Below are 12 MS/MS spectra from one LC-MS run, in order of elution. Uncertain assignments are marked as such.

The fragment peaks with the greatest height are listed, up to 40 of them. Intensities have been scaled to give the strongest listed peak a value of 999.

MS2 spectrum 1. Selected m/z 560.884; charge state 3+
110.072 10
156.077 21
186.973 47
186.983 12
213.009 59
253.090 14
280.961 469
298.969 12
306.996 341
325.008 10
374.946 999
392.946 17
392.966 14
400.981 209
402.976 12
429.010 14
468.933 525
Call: not identified

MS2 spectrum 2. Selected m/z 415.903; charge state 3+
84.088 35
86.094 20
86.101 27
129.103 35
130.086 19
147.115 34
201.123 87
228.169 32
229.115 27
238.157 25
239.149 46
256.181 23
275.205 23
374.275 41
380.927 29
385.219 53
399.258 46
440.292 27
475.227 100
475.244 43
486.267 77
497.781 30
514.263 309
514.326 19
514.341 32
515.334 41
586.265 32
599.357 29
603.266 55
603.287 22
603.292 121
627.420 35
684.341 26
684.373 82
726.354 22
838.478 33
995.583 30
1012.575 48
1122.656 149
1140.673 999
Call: KTQQLSANQPK via the M+3 peak [35%]; alternatively EVRIDSREIK via the M+1 peak [5%]
Labelled peaks, assuming the first: 486.267 [b4] | 129.103 [y1-H2O] | 147.115 [y1] | 599.357 [b5] | 86.094 [Imm-L/I] | 130.086 [y1-NH3]

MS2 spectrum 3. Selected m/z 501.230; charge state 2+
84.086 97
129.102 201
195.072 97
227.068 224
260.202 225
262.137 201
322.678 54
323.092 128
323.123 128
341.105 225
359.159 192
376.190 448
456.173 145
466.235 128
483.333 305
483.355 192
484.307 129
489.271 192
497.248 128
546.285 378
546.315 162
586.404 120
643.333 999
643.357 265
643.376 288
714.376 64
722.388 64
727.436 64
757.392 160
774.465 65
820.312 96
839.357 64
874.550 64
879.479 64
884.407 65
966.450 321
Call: EDNPGINDK [99%]
Share of listed intensity explained: 50%
Labelled peaks: 643.333 [y6] | 376.190 [y3] | 546.285 [y5] | 341.105 [b3-H2O] | 227.068 [b2-H2O] | 262.137 [y2] | 129.102 [y1-H2O] | 359.159 [y3-NH3] | 489.271 [y4] | 757.392 [y7] | 456.173 [b4]

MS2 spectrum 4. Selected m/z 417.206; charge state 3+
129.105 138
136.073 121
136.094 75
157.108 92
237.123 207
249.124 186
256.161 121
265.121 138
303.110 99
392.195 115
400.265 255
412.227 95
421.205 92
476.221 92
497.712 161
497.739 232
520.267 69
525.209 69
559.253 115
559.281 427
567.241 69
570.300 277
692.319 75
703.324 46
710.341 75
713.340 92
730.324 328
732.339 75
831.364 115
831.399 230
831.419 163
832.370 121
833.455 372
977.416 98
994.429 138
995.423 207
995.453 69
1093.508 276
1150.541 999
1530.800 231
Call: VGVYTC[Carbamidomethyl]GTH[Carbamidomethyl]AK [40%]
Labelled peaks: 1150.541 [y10] | 730.324 [y6] | 570.300 [y5] | 1093.508 [y9] | 497.712 [y8^2] | 994.429 [y8] | 136.073 [Imm-Y] | 256.161 [b3] | 832.370 [y7+i] | 831.364 [y7] | 977.416 [y8-NH3] | 412.227 [y3] | 421.205 [internal GVYT] | 520.267 [b5] | 567.241 [y10-NH3^2]

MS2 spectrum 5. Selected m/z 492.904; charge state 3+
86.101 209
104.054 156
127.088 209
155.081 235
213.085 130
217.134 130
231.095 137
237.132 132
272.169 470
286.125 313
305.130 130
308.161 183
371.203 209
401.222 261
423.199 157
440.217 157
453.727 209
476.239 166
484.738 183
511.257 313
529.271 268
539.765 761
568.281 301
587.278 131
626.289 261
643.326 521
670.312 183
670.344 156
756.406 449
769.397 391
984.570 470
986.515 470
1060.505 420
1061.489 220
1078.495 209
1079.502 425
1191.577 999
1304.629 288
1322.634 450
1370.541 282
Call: unassigned

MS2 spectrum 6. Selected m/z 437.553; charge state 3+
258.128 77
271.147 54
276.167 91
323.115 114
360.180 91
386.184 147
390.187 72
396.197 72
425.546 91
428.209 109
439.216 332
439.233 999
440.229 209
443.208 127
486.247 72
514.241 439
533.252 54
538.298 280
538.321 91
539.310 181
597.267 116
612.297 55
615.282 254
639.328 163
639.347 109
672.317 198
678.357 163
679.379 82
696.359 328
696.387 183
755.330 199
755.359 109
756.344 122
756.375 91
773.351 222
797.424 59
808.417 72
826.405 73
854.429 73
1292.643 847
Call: NRN[Deamidated]GATGTVYTR [90%]; alternatively N[Deamidated]RNGATGTVYTR [5%]
Share of listed intensity explained: 54%
Labelled peaks, assuming the first: 439.233 [y3] | 514.241 [b5] | 696.359 [y6] | 538.298 [y4] | 615.282 [b6] | 773.351 [b8] | 755.330 [b8-H2O] | 672.317 [b7] | 678.357 [y6-H2O] | 386.184 [b3] | 443.208 [b4] | 597.267 [b6-H2O] | 428.209 [b9-NH3^2] | 639.347 [y5] | 276.167 [y2] | 797.424 [y7] | 271.147 [b2]

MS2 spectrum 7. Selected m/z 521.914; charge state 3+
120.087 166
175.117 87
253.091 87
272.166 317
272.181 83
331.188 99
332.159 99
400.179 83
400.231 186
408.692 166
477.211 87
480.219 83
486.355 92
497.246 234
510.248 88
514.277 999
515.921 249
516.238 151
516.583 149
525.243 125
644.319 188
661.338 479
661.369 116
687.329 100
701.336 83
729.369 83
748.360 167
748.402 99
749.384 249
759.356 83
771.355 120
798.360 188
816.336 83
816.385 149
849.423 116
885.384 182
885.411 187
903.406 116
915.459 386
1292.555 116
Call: [Carbamidomethyl]-YKHDGGTSFNQPR [65%]
Labelled peaks: 514.277 [y4] | 661.338 [y5] | 515.921 [precursor-H2O^3] | 497.246 [y4-NH3] | 644.319 [y5-NH3] | 798.360 [b7-H2O] | 400.231 [y3] | 885.384 [b8-H2O] | 748.360 [y6] | 408.692 [b7^2] | 516.238 [precursor-NH3^3] | 903.406 [b8] | 1292.555 [b11] | 849.423 [y7] | 332.159 [b2-NH3] | 175.117 [y1] | 253.091 [internal HD] | 477.211 [internal SFNQ] | 400.179 [b7-NH3^2]

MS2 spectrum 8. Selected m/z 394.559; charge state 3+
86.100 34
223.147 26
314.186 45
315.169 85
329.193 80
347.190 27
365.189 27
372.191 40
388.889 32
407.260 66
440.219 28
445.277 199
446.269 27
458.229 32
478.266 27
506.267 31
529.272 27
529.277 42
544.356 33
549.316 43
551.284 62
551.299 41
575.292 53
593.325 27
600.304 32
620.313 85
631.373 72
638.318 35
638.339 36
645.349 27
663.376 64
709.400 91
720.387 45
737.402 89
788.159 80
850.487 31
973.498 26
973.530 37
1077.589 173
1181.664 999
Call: [Carbamidomethyl]-HKIDSVIQGK [20%]; alternatively H[Carbamidomethyl]KIDSVIQGK [10%]; alternatively HK[Carbamidomethyl]IDSVIQGK [5%]
Labelled peaks, assuming the first: 1181.664 [precursor] | 445.277 [y4] | 709.400 [a6] | 737.402 [b6] | 315.169 [y3-NH3] | 620.313 [b5-H2O] | 631.373 [y6] | 314.186 [y3-H2O] | 551.299 [b4] | 638.318 [b5] | 86.100 [Imm-L/I] | 544.356 [y5] | 388.889 [precursor-NH3^3] | 850.487 [b7] | 365.189 [y7-NH3^2] | 223.147 [y4^2]

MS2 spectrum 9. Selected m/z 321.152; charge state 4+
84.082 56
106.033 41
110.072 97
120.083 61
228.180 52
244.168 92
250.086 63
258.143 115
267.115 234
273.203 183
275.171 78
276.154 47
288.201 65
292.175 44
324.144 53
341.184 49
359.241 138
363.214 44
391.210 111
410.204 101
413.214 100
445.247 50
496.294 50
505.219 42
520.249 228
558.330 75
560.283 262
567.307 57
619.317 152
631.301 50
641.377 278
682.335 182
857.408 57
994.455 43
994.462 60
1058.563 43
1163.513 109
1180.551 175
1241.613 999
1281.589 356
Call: TWHSNC[Carbamidomethyl]HALR [90%]
Share of listed intensity explained: 22%
Labelled peaks: 1281.589 [precursor] | 1180.551 [y9] | 359.241 [y3] | 1163.513 [y9-NH3] | 110.072 [Imm-H] | 288.201 [y2] | 994.462 [y8] | 857.408 [y7] | 496.294 [y4]

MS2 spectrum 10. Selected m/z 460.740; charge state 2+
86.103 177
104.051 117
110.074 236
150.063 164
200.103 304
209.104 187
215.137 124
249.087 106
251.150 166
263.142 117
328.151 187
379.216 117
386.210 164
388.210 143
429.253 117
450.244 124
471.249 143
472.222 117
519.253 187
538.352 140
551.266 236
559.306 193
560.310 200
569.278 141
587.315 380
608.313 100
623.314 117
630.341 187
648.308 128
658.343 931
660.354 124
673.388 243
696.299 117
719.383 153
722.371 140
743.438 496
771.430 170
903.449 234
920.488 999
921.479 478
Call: AQLHHAIM [95%]
Share of listed intensity explained: 30%
Labelled peaks: 658.343 [b6] | 587.315 [b5] | 200.103 [b2] | 110.074 [Imm-H] | 771.430 [b7] | 386.210 [b7^2] | 388.210 [internal LHH] | 450.244 [b4] | 104.051 [Imm-M] | 263.142 [y2]

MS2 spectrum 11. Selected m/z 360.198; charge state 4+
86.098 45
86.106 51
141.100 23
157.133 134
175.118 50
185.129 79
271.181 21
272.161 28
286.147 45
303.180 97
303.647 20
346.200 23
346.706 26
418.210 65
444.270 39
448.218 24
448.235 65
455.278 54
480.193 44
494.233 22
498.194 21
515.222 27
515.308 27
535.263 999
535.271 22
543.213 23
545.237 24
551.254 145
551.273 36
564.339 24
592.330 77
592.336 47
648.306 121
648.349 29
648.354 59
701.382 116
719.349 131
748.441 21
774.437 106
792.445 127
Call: RALNHVTINDQR via the M+1 peak [99%]
Share of listed intensity explained: 25%
Labelled peaks: 792.445 [b7] | 774.437 [b7-H2O] | 303.180 [y2] | 592.330 [b5] | 418.210 [y3] | 455.278 [b4] | 175.118 [y1] | 86.098 [Imm-L/I] | 286.147 [y2-NH3] | 444.270 [b8-H2O^2] | 515.222 [y4-NH3] | 564.339 [a5] | 346.200 [b6^2]

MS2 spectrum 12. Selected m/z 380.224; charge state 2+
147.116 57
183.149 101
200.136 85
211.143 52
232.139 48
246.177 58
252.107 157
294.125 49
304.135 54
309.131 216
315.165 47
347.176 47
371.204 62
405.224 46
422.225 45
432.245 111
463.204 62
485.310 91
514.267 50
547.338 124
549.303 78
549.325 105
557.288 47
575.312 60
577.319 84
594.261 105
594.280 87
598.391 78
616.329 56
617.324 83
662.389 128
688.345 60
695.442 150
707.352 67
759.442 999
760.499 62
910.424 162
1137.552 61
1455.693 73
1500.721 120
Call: PLM[Oxidation]GVVK [50%]
Labelled peaks: 759.442 [precursor] | 662.389 [y6] | 183.149 [a2] | 598.391 [y6-CH4SO] | 549.303 [y5] | 246.177 [y2] | 211.143 [b2] | 514.267 [b5]

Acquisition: The sample: organism: Helicobacter pylori. The proteins had been digested by trypsin.